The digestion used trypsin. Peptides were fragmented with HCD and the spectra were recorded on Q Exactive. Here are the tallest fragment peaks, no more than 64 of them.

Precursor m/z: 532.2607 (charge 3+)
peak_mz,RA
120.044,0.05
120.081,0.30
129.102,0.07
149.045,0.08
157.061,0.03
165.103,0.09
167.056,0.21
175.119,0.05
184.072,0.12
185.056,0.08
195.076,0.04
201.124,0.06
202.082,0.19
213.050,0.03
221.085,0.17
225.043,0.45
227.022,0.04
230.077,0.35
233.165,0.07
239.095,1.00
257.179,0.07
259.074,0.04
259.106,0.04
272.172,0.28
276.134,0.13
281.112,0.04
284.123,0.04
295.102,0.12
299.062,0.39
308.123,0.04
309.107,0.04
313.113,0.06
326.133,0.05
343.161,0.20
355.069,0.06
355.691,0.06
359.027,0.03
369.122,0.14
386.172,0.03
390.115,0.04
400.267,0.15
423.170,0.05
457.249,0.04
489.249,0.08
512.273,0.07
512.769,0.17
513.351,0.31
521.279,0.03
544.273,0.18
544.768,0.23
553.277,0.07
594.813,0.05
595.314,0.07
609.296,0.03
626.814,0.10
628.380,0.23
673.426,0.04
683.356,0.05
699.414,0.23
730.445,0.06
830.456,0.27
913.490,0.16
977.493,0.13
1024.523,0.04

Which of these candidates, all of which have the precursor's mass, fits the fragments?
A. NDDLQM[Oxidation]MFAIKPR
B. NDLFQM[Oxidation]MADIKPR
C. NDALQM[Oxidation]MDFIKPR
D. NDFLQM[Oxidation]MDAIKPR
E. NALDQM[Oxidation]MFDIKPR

Final answer: B, NDLFQM[Oxidation]MADIKPR. A count of matched b and y ions gives 7 for A, 15 for B, 7 for C, 12 for D and 6 for E.

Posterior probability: 98%
Assigned peaks: 120.081 immonium F, 175.119 y1+, 202.082 a2+, 213.050 b2-NH3+, 230.077 b2+, 257.179 y4++, 272.172 y2+, 276.134 internal-FQ, 326.133 b3-NH3+, 343.161 b3+, 400.267 y3+, 423.170 internal-FQM[Oxidation], 457.249 y8-CH4SO++, 489.249 y8++, 513.351 y4+, 521.279 y9-CH4SO++, 544.273 y9-H2O++, 544.768 y9-NH3++, 553.277 y9++, 594.813 y10-CH4SO++, 595.314 y10-CH4SO++ 13C, 626.814 y10++, 628.380 y5+, 683.356 y11++, 699.414 y6+, 830.456 y7+, 913.490 y8-CH4SO+, 977.493 y8+